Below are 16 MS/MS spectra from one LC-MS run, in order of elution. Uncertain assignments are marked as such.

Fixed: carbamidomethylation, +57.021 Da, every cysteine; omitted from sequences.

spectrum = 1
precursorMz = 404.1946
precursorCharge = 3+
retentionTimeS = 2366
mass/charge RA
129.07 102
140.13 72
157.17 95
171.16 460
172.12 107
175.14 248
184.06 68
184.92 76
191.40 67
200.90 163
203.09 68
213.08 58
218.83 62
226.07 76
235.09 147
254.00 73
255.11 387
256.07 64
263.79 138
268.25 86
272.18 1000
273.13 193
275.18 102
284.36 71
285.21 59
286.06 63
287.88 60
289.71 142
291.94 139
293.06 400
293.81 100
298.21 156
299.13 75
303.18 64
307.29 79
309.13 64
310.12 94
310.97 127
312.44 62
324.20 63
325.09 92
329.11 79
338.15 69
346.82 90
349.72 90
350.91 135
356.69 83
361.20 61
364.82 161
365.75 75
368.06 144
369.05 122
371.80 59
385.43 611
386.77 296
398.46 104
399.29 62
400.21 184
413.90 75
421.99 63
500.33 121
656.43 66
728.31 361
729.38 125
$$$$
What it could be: {"RKDGS(+79.97)SDIPR": "moderate, 80%", "RKDGSS(+79.97)DIPR": "very weak, 20%"}
The site of the modification is ambiguous.
Source protein: Protein kinase-like protein SCY1 (SCY1, P53009)
Marked peaks, taking the likeliest candidate: 129.07 is a_1; 157.17 is y_1-H2O; 175.14 is y_1; 200.90 is b_3 2+; 263.79 is b_5-H3PO4 2+; 272.18 is y_2; 307.29 is b_6-H3PO4 2+; 364.82 is b_7-H3PO4 2+; 385.43 is y_3; 398.46 is precursor-H2O 3+; 400.21 is b_3; 500.33 is y_4; 656.43 is y_6-H3PO4; 728.31 is b_7-H3PO4; 729.38 is b_7-H3PO4 13C

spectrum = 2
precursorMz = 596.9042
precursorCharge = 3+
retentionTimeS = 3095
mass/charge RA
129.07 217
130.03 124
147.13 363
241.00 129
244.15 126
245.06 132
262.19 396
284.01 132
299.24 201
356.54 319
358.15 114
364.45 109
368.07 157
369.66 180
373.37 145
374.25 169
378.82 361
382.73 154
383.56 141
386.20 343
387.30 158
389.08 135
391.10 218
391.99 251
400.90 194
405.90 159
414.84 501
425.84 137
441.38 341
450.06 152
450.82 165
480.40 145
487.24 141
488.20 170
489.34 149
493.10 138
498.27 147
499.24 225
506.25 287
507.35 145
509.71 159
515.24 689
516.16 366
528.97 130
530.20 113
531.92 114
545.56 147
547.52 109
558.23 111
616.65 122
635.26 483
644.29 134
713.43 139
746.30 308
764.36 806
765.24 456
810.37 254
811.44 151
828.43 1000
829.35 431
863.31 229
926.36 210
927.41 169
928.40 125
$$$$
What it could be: {"RAASEES(+79.97)DVEEDEDK": "very strong, 99%"}
Calculated mass: 1787.6735 Da; Error: +9.7 ppm; Source protein: Ribosome biogenesis protein ERB1 (ERB1, Q04660)
Marked peaks: 129.07 is a_1 or y_1-H2O; 147.13 is y_1; 244.15 is y_2-H2O; 262.19 is y_2; 299.24 is b_3; 382.73 is y_6 2+; 386.20 is b_4; 391.10 is y_3; 414.84 is b_8-H3PO4 2+; 487.24 is a_5; 488.20 is y_4-H2O; 498.27 is b_5-NH3; 506.25 is y_4; 515.24 is b_5; 528.97 is b_10-H3PO4 2+; 635.26 is y_5; 644.29 is b_6; 764.36 is y_6 or b_13 2+; 863.31 is y_7; 926.36 is b_8

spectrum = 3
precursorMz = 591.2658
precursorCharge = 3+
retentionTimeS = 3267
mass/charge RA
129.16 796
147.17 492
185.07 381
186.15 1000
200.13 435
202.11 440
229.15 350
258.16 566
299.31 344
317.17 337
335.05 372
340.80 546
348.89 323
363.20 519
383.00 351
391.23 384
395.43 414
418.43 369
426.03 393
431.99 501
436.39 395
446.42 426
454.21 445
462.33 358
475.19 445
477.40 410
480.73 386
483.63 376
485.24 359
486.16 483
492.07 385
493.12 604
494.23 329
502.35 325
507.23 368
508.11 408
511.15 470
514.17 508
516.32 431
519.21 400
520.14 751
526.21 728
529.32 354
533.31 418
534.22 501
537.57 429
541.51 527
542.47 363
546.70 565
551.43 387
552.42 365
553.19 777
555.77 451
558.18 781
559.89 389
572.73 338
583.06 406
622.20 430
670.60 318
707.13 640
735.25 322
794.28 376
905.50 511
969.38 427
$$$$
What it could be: {"KHS(+79.97)PPSS(+79.97)PSSTTTLGK": "weak, 60%", "KHS(+79.97)PPS(+79.97)SPSSTTTLGK": "very weak, 30%"}
The site of the modification is ambiguous.
Source protein: Enhancer of mRNA-decapping protein 1 (EDC1, P53080)
Marked peaks, taking the likeliest candidate: 147.17 is y_1; 317.17 is y_3; 418.43 is y_4; 446.42 is y_9 2+; 519.21 is y_5; 533.31 is b_9 2+; 670.60 is y_13 2+; 794.28 is y_8

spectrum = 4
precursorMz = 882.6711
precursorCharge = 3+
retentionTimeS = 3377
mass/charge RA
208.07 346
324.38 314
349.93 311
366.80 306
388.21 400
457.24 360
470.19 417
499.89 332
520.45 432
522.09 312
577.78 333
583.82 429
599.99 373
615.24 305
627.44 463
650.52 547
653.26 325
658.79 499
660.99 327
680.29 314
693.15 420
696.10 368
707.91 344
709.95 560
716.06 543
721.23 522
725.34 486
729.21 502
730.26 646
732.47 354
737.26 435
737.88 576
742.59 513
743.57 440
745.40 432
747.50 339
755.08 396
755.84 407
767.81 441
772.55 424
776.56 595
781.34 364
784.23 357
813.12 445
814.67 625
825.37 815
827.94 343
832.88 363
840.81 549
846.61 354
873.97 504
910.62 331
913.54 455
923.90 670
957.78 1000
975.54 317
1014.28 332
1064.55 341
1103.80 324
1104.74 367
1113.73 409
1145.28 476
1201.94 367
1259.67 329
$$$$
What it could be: {"S(+79.97)SS(+79.97)PTLSTSQNHNSEDNDDASHR": "weak, 40%", "SS(+79.97)S(+79.97)PTLSTSQNHNSEDNDDASHR": "very weak, 35%", "S(+79.97)S(+79.97)SPTLSTSQNHNSEDNDDASHR": "very weak, 15%"}
The site of the modification is ambiguous.
Source protein: Recombination protein 107 (REC107, P21651)
Marked peaks, taking the likeliest candidate: 470.19 is y_4; 755.84 is y_13 2+; 957.78 is y_17 2+; 1014.28 is y_18 2+; 1064.55 is y_19 2+; 1145.28 is y_10; 1259.67 is y_11

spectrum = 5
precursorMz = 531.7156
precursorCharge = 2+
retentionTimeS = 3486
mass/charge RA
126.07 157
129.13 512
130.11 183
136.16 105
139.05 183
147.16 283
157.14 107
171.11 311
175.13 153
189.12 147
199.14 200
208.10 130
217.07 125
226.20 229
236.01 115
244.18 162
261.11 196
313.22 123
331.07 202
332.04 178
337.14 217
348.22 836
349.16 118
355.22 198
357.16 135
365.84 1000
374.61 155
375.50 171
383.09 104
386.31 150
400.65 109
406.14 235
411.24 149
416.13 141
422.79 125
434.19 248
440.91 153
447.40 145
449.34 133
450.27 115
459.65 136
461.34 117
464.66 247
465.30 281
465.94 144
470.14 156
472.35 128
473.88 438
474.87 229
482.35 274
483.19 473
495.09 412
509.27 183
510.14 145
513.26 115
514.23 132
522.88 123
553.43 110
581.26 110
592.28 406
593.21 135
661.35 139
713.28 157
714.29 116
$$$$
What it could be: {"ESSS(+79.97)PFSNK": "moderate, 70%", "ESS(+79.97)SPFSNK": "very weak, 25%"}
The site of the modification is ambiguous.
Source protein: Protein GAT2 (GAT2, P40209)
Marked peaks, taking the likeliest candidate: 129.13 is y_1-H2O; 147.16 is y_1; 189.12 is a_2; 199.14 is b_2-H2O; 217.07 is b_2; 261.11 is y_2; 348.22 is y_3; 470.14 is b_5-H3PO4; 483.19 is precursor-H3PO4 2+; 495.09 is y_4; 522.88 is precursor-H2O 2+; 592.28 is y_5; 593.21 is y_5 13C; 661.35 is y_6-H3PO4

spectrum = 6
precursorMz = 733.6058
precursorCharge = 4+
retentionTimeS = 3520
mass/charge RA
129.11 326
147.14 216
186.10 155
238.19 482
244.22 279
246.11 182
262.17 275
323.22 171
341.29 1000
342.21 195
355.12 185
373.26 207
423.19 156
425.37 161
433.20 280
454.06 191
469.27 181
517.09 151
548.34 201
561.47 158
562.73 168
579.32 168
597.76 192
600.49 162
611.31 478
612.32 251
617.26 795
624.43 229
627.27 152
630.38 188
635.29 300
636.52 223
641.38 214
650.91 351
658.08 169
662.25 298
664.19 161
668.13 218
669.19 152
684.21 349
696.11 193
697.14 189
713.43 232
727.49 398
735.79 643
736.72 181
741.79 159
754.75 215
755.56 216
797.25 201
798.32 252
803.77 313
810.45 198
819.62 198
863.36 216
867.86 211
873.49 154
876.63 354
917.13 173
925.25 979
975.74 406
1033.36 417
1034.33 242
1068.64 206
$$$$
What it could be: {"STSPAANS(+79.97)ADTPNETGKRPLEEEKPPK": "weak, 50%", "S(+79.97)TSPAANSADTPNETGKRPLEEEKPPK": "very weak, 20%", "STS(+79.97)PAANSADTPNETGKRPLEEEKPPK": "very weak, 15%", "ST(+79.97)SPAANSADTPNETGKRPLEEEKPPK": "very weak, 5%"}
The site of the modification is ambiguous.
Source protein: Actin-related protein 4 (ARP4, P80428)
Marked peaks, taking the likeliest candidate: 129.11 is y_1-H2O; 147.14 is y_1; 244.22 is y_2; 323.22 is y_3-H2O; 341.29 is y_3; 355.12 is b_4-H2O; 373.26 is b_4; 469.27 is y_4; 611.31 is b_7-H2O or y_16-H2O 3+; 617.26 is y_16 3+; 650.91 is y_17 3+; 727.49 is y_6; 735.79 is b_21 3+ or y_20-H3PO4 3+; 819.62 is y_14 2+; 876.63 is y_15 2+; 925.25 is y_16 2+; 975.74 is y_17 2+; 1033.36 is y_18 2+; 1068.64 is y_19 2+

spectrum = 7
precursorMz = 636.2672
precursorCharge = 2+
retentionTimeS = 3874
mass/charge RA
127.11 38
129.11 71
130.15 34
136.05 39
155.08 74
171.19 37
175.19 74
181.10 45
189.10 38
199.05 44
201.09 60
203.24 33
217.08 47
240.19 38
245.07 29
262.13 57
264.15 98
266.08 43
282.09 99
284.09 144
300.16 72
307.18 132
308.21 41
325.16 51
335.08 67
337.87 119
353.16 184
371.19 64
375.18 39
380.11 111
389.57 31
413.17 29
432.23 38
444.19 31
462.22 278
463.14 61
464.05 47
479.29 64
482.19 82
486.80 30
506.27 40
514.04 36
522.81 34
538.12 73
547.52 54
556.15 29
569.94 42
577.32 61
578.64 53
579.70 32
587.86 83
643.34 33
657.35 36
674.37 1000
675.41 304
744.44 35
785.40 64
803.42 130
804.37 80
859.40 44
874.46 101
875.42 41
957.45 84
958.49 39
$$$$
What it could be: {"EST(+79.97)AEPDSLSR": "strong, 95%"}
Calculated mass: 1270.5078 Da; Error: +9.4 ppm; Source protein: Nucleus-vacuole junction protein 1 (NVJ1, P38881)
Marked peaks: 175.19 is y_1; 189.10 is a_2; 199.05 is b_2-H2O; 217.08 is b_2; 262.13 is y_2; 300.16 is b_3-H3PO4; 337.87 is y_6 2+; 371.19 is b_4-H3PO4; 375.18 is y_3; 380.11 is b_3-H2O; 462.22 is y_4; 463.14 is y_4 13C; 479.29 is y_9-H3PO4 2+; 522.81 is y_10-H3PO4 2+; 577.32 is y_5; 657.35 is y_6-NH3; 674.37 is y_6; 675.41 is y_6 13C; 785.40 is y_7-H2O; 803.42 is y_7; 804.37 is y_7 13C; 874.46 is y_8; 875.42 is y_8 13C; 957.45 is y_9-H3PO4; 958.49 is y_9-H3PO4 13C

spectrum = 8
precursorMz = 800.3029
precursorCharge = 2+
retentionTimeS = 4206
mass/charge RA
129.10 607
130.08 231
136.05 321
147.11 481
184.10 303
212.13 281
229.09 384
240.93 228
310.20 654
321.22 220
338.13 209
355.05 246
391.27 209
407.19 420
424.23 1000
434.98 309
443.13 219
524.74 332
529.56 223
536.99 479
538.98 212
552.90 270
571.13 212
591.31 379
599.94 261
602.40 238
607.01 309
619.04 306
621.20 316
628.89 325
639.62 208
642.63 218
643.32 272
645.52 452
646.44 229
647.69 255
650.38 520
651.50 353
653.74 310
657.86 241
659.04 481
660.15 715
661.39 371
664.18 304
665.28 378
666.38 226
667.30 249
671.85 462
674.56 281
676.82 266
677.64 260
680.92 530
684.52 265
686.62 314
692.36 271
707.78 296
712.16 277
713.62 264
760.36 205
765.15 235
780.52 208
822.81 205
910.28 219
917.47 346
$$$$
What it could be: {"NNGS(+79.97)NTS(+79.97)NNINYK": "weak, 50%", "NNGS(+79.97)NT(+79.97)SNNINYK": "weak, 40%", "NNGSNT(+79.97)S(+79.97)NNINYK": "very weak, 10%"}
The site of the modification is ambiguous.
Source protein: Uncharacterized membrane protein TOS7 (TOS7, Q08157)
Marked peaks, taking the likeliest candidate: 129.10 is y_1-H2O; 136.05 is immonium Y; 147.11 is y_1; 212.13 is b_2-NH3; 229.09 is b_2; 310.20 is y_2; 355.05 is b_4-H3PO4; 424.23 is y_3; 657.86 is y_10 2+

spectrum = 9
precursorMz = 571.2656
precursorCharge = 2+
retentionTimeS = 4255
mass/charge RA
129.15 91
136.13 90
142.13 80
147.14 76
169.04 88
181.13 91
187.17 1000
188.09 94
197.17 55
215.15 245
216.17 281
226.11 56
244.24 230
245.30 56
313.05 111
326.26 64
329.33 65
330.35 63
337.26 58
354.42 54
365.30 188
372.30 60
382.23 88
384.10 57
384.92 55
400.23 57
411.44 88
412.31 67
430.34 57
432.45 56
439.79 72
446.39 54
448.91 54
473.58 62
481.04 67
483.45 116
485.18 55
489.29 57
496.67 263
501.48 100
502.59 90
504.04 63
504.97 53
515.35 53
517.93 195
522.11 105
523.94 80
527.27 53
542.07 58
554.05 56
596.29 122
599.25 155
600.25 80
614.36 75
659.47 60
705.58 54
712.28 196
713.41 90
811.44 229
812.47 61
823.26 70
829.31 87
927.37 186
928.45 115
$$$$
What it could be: {"DVSQITSS(+79.97)PK": "strong, 95%"}
Calculated mass: 1140.5064 Da; Error: +9.0 ppm; Source protein: Serine/threonine-protein kinase RCK2 (RCK2, P38623)
Marked peaks: 129.15 is y_1-H2O; 147.14 is y_1; 187.17 is a_2; 197.17 is b_2-H2O; 215.15 is b_2; 226.11 is y_2-H2O; 244.24 is y_2; 313.05 is y_3-H3PO4; 400.23 is y_4-H3PO4; 430.34 is b_4; 599.25 is y_5; 600.25 is y_5 13C; 614.36 is y_6-H3PO4; 712.28 is y_6; 829.31 is y_8-H3PO4; 927.37 is y_8

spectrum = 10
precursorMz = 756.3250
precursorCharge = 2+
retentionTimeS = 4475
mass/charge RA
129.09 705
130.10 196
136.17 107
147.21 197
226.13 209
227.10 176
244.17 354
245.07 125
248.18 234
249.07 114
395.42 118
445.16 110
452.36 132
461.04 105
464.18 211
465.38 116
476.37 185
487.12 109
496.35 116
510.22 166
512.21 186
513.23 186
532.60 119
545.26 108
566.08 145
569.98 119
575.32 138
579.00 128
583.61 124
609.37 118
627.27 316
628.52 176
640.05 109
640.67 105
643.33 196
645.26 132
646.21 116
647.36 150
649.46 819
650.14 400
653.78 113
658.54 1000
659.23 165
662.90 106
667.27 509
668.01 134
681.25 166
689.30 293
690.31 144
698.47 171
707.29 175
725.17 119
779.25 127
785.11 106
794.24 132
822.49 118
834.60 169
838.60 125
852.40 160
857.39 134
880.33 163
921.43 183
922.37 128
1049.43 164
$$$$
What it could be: {"SRIS(+79.97)SNPQS(+79.97)FTK": "weak, 60%", "SRISS(+79.97)NPQS(+79.97)FTK": "weak, 40%"}
The site of the modification is ambiguous.
Source protein: Casein kinase I homolog 3 (YCK3, P39962)
Marked peaks, taking the likeliest candidate: 129.09 is y_1-H2O; 147.21 is y_1; 226.13 is b_2-H2O; 244.17 is b_2; 248.18 is y_2; 395.42 is y_3; 464.18 is y_4-H3PO4; 513.23 is b_5-H3PO4; 545.26 is y_4-NH3; 627.27 is b_6-H3PO4; 689.30 is y_6-H3PO4; 725.17 is b_6; 822.49 is b_7; 852.40 is b_8-H3PO4

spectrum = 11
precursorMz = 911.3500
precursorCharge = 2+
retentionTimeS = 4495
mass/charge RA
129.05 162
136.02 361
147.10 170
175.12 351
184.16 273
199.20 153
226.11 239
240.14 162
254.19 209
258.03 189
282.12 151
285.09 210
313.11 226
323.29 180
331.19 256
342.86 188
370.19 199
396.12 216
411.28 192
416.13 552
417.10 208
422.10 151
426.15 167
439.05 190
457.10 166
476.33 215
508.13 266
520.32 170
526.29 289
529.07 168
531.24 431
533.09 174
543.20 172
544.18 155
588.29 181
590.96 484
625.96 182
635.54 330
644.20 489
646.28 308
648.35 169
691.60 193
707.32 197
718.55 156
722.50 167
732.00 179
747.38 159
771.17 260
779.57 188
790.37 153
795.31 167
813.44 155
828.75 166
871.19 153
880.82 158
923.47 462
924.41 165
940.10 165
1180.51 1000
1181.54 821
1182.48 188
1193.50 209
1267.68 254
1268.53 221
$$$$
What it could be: {"NS(+79.97)EGSSPCYNDDQIR": "moderate, 70%", "NSEGS(+79.97)SPCYNDDQIR": "very weak, 15%", "NSEGSS(+79.97)PCYNDDQIR": "very weak, 10%"}
The site of the modification is ambiguous.
Source protein: Activator of SKN7 protein 10 (ASK10, P48361)
Marked peaks, taking the likeliest candidate: 136.02 is immonium Y; 175.12 is y_1; 184.16 is b_2-H3PO4; 254.19 is a_2; 282.12 is b_2; 313.11 is b_3-H3PO4; 370.19 is b_4-H3PO4; 416.13 is y_3; 417.10 is y_3 13C; 457.10 is b_5-H3PO4; 531.24 is y_4; 590.96 is y_9 2+; 646.28 is y_5; 923.47 is y_7; 924.41 is y_7 13C; 1180.51 is y_9; 1181.54 is y_9 13C; 1193.50 is b_11-H3PO4; 1267.68 is y_10; 1268.53 is y_10 13C

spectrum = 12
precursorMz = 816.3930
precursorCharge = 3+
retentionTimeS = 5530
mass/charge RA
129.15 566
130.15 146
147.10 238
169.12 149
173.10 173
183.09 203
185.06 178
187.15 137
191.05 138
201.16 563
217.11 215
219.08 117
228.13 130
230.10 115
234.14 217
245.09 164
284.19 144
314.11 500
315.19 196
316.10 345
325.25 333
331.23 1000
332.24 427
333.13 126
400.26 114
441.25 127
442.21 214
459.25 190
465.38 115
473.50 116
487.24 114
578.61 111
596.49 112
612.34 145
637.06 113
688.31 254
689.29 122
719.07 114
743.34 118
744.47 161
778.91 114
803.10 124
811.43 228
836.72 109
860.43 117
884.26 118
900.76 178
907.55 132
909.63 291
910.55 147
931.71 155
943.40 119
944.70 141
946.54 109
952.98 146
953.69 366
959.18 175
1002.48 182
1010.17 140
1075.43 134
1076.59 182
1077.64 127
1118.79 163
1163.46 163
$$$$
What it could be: {"ISMLSPVKSS(+79.97)FDEEETKQPSK": "weak, 60%", "ISMLSPVKS(+79.97)SFDEEETKQPSK": "very weak, 35%"}
The site of the modification is ambiguous.
Source protein: BEM1-interacting protein 1 (BOI1, P38041)
Marked peaks, taking the likeliest candidate: 129.15 is y_1-H2O; 147.10 is y_1; 173.10 is a_2; 183.09 is b_2-H2O; 201.16 is b_2; 217.11 is y_2-NH3; 230.10 is y_4 2+; 234.14 is y_2; 314.11 is b_3-H2O; 331.23 is y_3; 441.25 is y_4-H2O; 442.21 is y_4-NH3; 459.25 is y_4; 688.31 is y_6; 689.29 is y_6 13C; 811.43 is y_14-H3PO4 2+; 860.43 is y_14 2+; 946.54 is y_8; 952.98 is y_17-H3PO4 2+; 1010.17 is b_18-H3PO4 2+; 1075.43 is y_9; 1118.79 is y_20-H3PO4 2+

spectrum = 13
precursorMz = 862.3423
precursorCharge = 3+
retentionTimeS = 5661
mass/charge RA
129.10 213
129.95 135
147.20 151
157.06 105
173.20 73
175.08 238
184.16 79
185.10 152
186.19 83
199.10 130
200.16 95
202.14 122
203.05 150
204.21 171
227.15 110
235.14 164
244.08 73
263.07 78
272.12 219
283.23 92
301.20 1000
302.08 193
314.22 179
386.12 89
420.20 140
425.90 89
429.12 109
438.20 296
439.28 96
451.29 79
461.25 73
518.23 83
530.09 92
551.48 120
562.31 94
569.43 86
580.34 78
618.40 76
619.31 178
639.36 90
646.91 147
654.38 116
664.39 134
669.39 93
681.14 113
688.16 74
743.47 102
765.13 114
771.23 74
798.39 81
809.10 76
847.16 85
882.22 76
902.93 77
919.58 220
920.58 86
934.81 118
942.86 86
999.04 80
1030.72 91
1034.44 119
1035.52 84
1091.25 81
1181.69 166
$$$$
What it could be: {"DSSNSEDS(+79.97)EDEEM(+15.99)DGPTLLHPGK": "moderate, 80%", "DSSNS(+79.97)EDSEDEEM(+15.99)DGPTLLHPGK": "very weak, 10%"}
The site of the modification is ambiguous.
Source protein: IML2-like protein YKR018C (YKR018C, P36114)
Marked peaks, taking the likeliest candidate: 129.10 is y_1-H2O; 147.20 is y_1; 175.08 is a_2; 185.10 is b_2-H2O; 203.05 is b_2; 204.21 is y_2; 272.12 is b_3-H2O; 283.23 is y_3-H2O; 301.20 is y_3; 386.12 is b_4-H2O; 420.20 is y_4-H2O; 438.20 is y_4; 439.28 is y_4 13C; 551.48 is y_5; 664.39 is y_6; 919.58 is y_9; 920.58 is y_9 13C; 999.04 is y_18-H3PO4 2+; 1034.44 is y_10; 1035.52 is y_10 13C; 1181.69 is y_11

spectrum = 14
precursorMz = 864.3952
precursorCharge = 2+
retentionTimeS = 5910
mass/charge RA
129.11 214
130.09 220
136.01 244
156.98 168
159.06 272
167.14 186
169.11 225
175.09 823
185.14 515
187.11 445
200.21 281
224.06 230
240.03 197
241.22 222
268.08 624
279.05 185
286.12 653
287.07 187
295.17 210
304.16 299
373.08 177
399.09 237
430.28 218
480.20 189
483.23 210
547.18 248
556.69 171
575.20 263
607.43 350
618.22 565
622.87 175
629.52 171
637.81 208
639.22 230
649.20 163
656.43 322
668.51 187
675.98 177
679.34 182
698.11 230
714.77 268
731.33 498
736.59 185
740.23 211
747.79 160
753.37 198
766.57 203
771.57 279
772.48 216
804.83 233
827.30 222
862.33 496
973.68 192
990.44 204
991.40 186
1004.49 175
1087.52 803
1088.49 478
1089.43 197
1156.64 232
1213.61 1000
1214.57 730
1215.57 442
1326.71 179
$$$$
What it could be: {"TTTIGS(+79.97)PQMLANEER": "strong, 85%", "TT(+79.97)TIGSPQMLANEER": "very weak, 5%"}
The site of the modification is ambiguous.
Calculated mass: 1726.7597 Da; Error: +9.3 ppm; Source protein: Mediator of RNA polymerase II transcription subunit 14 (RGR1, P19263)
Marked peaks, taking the likeliest candidate: 156.98 is y_1-H2O; 175.09 is y_1 or a_2; 185.14 is b_2-H2O; 286.12 is b_3-H2O; 304.16 is y_2 or b_3; 547.18 is y_4; 607.43 is y_11-H3PO4 2+; 618.22 is y_5; 656.43 is y_11 2+; 731.33 is y_6; 862.33 is y_7; 990.44 is y_8; 1087.52 is y_9; 1088.49 is y_9 13C; 1156.64 is y_10-H3PO4; 1213.61 is y_11-H3PO4; 1214.57 is y_11-H3PO4 13C; 1326.71 is y_12-H3PO4 or b_13-H3PO4

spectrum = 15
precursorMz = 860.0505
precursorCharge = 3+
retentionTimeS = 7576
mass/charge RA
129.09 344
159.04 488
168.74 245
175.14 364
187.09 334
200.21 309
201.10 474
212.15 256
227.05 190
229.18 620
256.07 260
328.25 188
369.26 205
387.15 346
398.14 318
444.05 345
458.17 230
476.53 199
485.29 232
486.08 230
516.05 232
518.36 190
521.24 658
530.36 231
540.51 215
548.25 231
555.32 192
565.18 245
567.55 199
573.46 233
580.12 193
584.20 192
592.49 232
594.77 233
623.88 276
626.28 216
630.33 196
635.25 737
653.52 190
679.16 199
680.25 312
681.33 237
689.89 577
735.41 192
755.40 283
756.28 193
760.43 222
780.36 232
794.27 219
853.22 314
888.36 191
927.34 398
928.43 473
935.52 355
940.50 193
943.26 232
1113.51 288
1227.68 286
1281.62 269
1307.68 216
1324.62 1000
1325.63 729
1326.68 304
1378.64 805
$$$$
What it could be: {"SVS(+79.97)MADLSVAAAAPNGEFTSTSNDR": "strong, 85%", "S(+79.97)VSMADLSVAAAAPNGEFTSTSNDR": "very weak, 10%", "SVSMADLS(+79.97)VAAAAPNGEFTSTSNDR": "very weak, 5%"}
The site of the modification is ambiguous.
Calculated mass: 2577.1054 Da; Error: +9.4 ppm; Source protein: Adenylate cyclase (CYR1, P08678)
Marked peaks, taking the likeliest candidate: 159.04 is a_2; 175.14 is y_1; 187.09 is b_2; 256.07 is b_3-H3PO4; 458.17 is b_5-H3PO4; 485.29 is b_4; 592.49 is b_12 2+; 760.43 is y_15-H2O 2+; 780.36 is y_7; 927.34 is y_8; 1113.51 is y_10; 1227.68 is y_11; 1324.62 is y_12; 1325.63 is y_12 13C

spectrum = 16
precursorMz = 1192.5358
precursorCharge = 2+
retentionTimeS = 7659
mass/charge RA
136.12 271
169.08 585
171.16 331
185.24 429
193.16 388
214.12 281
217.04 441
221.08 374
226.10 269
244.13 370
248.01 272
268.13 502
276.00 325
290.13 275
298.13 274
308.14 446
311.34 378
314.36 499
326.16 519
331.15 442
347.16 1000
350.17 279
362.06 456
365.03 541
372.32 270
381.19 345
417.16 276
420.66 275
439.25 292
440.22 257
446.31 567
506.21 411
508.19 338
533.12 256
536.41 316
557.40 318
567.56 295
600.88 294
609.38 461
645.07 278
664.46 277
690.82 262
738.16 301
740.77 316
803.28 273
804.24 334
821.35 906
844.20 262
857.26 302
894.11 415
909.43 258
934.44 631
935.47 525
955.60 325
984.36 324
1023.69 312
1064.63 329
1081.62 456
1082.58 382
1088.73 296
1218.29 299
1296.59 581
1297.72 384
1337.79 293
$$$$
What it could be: {"GYSENPVENSQFLT(+79.97)EYVATR": "very strong, 98%"}
Calculated mass: 2383.0369 Da; Error: +8.4 ppm; Source protein: Mitogen-activated protein kinase SLT2/MPK1 (SLT2, Q00772)
Marked peaks: 136.12 is immonium Y; 193.16 is a_2; 221.08 is b_2; 290.13 is b_3-H2O; 308.14 is b_3; 347.16 is y_3; 446.31 is y_4; 533.12 is b_5-H2O; 609.38 is y_5; 821.35 is y_7-H3PO4; 934.44 is y_8-H3PO4; 1081.62 is y_9-H3PO4; 1082.58 is y_9-H3PO4 13C; 1296.59 is y_11-H3PO4; 1297.72 is y_11-H3PO4 13C

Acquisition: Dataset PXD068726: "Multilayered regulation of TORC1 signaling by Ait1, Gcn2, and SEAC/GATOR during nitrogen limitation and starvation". Source organism: Saccharomyces cerevisiae. The study examines how the TORC1 regulators Ait1, Gcn2 and SEAC/GATOR tune TORC1 signalling in budding yeast as cells shift from glutamine to proline medium and then to complete nitrogen starvation. Phosphoproteomics, with total protein measured from the enrichment flow-through, is compared across mutant strains and nitrogen conditions. Proteins reduced/alkylated (TCEP, iodoacetamide), digested with LysC then trypsin, C18 desalted, phosphopeptides enriched with Ti(IV)-IMAC (flow-through kept for total protein); label-free LC-MS/MS on Orbitrap Fusion Lumos. The digestion used trypsin. Mass spectrometer: Orbitrap Fusion Lumos. Low-resolution MS/MS; allow 0.5 m/z on fragment masses.